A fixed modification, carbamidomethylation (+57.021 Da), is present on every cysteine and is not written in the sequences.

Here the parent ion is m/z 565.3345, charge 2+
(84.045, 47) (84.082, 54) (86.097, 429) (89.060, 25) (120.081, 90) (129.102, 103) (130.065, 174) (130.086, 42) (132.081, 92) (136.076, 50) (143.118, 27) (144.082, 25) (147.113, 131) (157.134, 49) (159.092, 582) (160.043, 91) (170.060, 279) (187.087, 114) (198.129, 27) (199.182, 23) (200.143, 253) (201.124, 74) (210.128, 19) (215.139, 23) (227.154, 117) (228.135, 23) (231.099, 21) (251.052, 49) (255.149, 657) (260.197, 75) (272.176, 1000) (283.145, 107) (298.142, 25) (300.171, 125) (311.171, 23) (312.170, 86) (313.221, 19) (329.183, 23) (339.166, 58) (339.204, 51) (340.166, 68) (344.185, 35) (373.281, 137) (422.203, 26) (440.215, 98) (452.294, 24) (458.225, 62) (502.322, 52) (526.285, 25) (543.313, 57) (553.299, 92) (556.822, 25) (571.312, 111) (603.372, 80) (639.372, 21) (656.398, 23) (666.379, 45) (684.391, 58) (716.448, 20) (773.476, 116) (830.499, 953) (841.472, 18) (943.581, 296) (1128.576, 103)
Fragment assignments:
ion	m/z
a2	272.176
y8	830.499
W immonium	159.092
L/I immonium	86.097
y9	943.581
y3	373.281
y1	147.113
b2	300.171
y7	773.476
y1-H2O	129.102
y5	603.372
y2	260.197
K-NH3 immonium	84.082
y4	502.322
E-H2O immonium	84.045
y1-NH3	130.086
p-NH3++	556.822
int GGLT	329.183
int LT	215.139
int LGG	228.135
int TE	231.099
y6	716.448
Best candidate: WLGGLTELLK, probability 99%
Monoisotopic mass: 1128.6543 Da | Share of listed intensity explained: 56% | Neutral mass: 1128.654 Da | Cleavage: one end was not made by the enzyme | Residues whose order the peaks leave open: none

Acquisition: Species: Verticillium dahliae JR2. Recorded for this sample: strain: JR2; material: mycelium; medium: simulated xylem medium; time: 2 days; extract: GFP pull-down eluate. Protein cleavage by trypsin. Instrument for these spectra: Q Exactive HF. Fragment peaks have been charge-reduced to 1+ wherever their charge could be determined.